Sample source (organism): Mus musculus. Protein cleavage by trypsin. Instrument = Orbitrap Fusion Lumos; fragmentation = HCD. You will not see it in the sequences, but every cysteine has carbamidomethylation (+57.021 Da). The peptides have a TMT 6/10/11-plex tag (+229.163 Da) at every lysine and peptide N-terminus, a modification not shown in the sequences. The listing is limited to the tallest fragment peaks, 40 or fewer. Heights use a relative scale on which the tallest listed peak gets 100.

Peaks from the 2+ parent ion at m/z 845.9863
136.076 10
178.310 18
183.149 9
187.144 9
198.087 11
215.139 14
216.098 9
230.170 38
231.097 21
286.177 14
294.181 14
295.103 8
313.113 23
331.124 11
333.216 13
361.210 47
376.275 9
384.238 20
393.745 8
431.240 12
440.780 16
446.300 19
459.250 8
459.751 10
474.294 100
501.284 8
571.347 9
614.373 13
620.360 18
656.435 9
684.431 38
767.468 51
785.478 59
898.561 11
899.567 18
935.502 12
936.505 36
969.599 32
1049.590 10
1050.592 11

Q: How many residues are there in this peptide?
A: 13 residues.

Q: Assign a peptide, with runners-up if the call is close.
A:
1. MIPITLALDNTLF (near certain)

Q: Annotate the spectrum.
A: 361.210: b1, 474.294: b2, 571.347: b3, 684.431: b4, 785.478: b5, 898.561: b6, 969.599: b7, 767.468: b5-H2O, 333.216: a1, 446.300: a2, 656.435: a4, 187.144: int. IT-CO, 198.087: int. NT-H2O, 215.139: int. IT, 216.098: int. NT, 286.177: int. TLA, 313.113: int. DNT-H2O, 331.124: int. DNT, 230.170: whole tag